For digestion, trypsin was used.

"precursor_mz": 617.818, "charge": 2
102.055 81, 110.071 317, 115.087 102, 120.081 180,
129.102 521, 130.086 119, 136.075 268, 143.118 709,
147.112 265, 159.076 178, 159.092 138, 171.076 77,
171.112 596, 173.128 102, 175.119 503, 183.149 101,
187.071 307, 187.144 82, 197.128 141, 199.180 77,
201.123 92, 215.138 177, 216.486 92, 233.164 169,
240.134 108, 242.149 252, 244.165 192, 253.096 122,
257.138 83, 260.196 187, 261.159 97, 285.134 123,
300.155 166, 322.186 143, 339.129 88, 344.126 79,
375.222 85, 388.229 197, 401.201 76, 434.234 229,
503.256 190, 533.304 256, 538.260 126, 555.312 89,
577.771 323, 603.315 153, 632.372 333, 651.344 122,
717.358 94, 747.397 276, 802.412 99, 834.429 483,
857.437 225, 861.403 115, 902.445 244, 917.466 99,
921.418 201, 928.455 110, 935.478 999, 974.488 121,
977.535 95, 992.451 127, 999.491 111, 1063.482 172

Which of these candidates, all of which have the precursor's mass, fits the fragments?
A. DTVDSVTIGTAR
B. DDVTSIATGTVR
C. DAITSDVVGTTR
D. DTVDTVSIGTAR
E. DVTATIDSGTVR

Best fit: C
b and y ions matched to peaks: 1 for A, 2 for B, 10 for C, 1 for D and 2 for E.

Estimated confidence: very strong, 99%
Ion assignments:
935.478	y9
175.119	y1
834.429	y8
632.372	y6
187.071	b2
747.397	y7
533.304	y5
434.234	y4
159.076	a2
300.155	b3
917.466	y9-H2O
401.201	b4